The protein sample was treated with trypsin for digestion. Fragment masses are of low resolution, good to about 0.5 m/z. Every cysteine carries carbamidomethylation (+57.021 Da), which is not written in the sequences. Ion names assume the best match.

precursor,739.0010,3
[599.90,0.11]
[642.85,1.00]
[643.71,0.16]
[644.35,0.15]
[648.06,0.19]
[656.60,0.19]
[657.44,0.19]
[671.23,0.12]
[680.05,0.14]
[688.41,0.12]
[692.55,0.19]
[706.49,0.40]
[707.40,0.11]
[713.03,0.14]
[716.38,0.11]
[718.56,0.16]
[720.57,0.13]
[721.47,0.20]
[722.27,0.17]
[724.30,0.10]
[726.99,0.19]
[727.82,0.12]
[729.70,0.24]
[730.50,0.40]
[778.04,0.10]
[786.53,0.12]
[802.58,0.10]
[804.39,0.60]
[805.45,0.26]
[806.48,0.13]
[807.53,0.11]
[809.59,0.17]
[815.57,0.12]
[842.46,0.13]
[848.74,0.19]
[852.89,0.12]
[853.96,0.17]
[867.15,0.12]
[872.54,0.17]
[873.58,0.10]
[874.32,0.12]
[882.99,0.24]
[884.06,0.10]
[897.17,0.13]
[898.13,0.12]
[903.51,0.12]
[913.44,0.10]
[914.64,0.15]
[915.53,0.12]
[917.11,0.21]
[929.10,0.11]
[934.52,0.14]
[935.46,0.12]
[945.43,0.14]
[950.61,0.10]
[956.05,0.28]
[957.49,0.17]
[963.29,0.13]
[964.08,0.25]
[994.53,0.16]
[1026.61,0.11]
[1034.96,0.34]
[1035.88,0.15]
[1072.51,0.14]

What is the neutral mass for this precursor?
2213.981 Da. Working: subtract the proton mass 1.00728 from the m/z, then multiply by 3.

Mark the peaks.
644.35 y6
804.39 y7 +C
903.51 y8 +V
1072.51 y18^2
599.90 b10^2
706.49 b12^2 +NV
1034.96 b18^2
805.45 y7+i

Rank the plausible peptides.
{"AGMEWHEDLENVCQQAGLK": "99%"}

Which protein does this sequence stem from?
Phosphoinositide phospholipase C (CGI_10013004, K1PZR1), residues 987 to 1005.

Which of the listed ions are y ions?
y6, y7, y8 and y18.

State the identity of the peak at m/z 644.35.
The identity of the m/z 644.35 peak is y6: the last 6 residues (QQAGLK), charge 1+.

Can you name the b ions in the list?
b10, b12 and b18.